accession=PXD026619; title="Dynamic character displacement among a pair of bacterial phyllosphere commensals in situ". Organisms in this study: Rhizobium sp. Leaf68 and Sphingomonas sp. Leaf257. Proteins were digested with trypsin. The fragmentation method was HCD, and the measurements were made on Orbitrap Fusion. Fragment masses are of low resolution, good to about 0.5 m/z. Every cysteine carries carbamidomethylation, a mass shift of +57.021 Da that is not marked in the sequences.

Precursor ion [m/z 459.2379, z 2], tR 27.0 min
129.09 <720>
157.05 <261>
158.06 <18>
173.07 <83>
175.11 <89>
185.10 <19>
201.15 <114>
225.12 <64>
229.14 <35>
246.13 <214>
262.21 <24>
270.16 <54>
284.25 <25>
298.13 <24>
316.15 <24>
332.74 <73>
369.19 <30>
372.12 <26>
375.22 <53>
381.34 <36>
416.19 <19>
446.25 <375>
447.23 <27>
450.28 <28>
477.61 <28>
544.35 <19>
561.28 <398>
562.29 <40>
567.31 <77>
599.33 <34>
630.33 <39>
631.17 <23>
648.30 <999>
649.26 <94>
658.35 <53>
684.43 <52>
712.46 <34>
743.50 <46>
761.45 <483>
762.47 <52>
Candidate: GVLSDAEAR
Match confidence: 0.99
Mass error: -0.2 ppm
What each peak is: y1 (175.11); y2 (246.13); y3 (375.22); y4 (446.25); y5 (561.28); y6 (648.30); y7 (761.45); y7²⁺ (381.34); b2 (157.05); b3 (270.16); y2-NH3 (229.14); y6-H2O (630.33); a2 (129.09); precursor-H2O²⁺ (450.28); y4 isotope (447.23); y5 isotope (562.29); y6 isotope (649.26); y7 isotope (762.47)